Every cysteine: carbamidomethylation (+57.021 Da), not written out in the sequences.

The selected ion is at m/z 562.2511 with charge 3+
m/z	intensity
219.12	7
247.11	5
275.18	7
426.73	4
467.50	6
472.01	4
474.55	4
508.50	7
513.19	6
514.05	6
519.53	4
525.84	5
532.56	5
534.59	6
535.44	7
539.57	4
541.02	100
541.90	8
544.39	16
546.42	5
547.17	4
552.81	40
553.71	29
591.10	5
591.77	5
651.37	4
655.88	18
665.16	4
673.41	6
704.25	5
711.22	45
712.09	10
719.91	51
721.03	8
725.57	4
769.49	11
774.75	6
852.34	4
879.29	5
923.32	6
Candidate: M[Oxidation]VQEAEEFADEDKK
P(correct): 99%
Other candidates: -
Modified residues: oxidation on M1
Monoisotopic mass: 1683.7298 Da
Precursor mass error: +1.0 ppm
Protein match: Luminal-binding protein 5 (KP509_15G052600, A0A8T2T3E3)
Position in protein: 548-561
Precursor neutral mass: 1683.731 Da
Marked peaks:
219.12	7	a(2)+
247.11	5	b(2)+
275.18	7	y(2)+
426.73	4	y(7)++
467.50	6	none
472.01	4	none
474.55	4	none
508.50	7	none
513.19	6	none
514.05	6	none
519.53	4	none
525.84	5	none
532.56	5	none
534.59	6	none
535.44	7	none
539.57	4	none
541.02	100	none
541.90	8	none
544.39	16	none
546.42	5	none
547.17	4	none
552.81	40	none
553.71	29	none
591.10	5	none
591.77	5	none
651.37	4	none
655.88	18	y(11)++
665.16	4	none
673.41	6	none
704.25	5	b(6)+
711.22	45	none
712.09	10	none
719.91	51	y(12)++
721.03	8	none
725.57	4	none
769.49	11	y(13)++
774.75	6	none
852.34	4	y(7)+
879.29	5	none
923.32	6	none

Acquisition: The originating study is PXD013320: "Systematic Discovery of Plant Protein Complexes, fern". Derived from Ceratopteris richardii. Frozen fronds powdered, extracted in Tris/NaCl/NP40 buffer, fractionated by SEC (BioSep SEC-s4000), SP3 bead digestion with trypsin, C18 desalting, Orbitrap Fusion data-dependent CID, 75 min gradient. The sample: run type: fraction series; material: frond extract; extract: native extract, size exclusion chromatography. The sample was digested using trypsin. Spectrometer: Orbitrap Fusion. The fragment scans are low resolution (about ±0.5 m/z).